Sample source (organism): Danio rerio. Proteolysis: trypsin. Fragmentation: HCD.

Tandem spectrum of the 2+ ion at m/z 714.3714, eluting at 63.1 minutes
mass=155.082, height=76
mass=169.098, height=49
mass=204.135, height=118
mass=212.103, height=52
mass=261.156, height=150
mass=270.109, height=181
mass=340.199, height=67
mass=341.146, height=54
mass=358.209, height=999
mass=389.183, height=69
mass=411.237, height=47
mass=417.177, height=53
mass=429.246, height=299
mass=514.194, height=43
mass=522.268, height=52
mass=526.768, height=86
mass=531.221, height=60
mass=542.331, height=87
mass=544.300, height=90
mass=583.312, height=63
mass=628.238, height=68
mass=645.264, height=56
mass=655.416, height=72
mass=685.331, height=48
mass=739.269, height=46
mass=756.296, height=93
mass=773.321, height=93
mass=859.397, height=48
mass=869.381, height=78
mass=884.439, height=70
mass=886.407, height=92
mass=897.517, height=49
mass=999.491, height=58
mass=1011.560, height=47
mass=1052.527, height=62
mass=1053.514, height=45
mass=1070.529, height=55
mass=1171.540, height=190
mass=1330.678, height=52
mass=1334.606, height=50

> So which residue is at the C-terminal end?
It is lysine (K).

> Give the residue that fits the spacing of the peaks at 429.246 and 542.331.
Gap 113.085: leucine or isoleucine (L/I), residue mass 113.084.

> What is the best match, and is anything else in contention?
PGDFNNQLLAPGGK 0.99

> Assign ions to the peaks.
155.082 → b2
169.098 → AP internal
204.135 → y2
212.103 → PGG internal
261.156 → y3
270.109 → b3
340.199 → y4-18
358.209 → y4
389.183 → a4
417.177 → b4
429.246 → y5
514.194 → b5-17
531.221 → b5
542.331 → y6
628.238 → b6-17
645.264 → b6
655.416 → y7
756.296 → b7-17
773.321 → b7
869.381 → b8-17
886.407 → b8
897.517 → y9
999.491 → b9
1011.560 → y10
1052.527 → b10-18
1070.529 → b10
1330.678 → y13

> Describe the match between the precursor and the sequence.
A theoretical m/z of 714.3675 puts the error at +5.4 ppm.

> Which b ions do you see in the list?
b2, b3, b4, b5, b6, b7, b8, b9 and b10.

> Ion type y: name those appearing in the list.
y2, y3, y4, y5, y6, y7, y9, y10 and y13.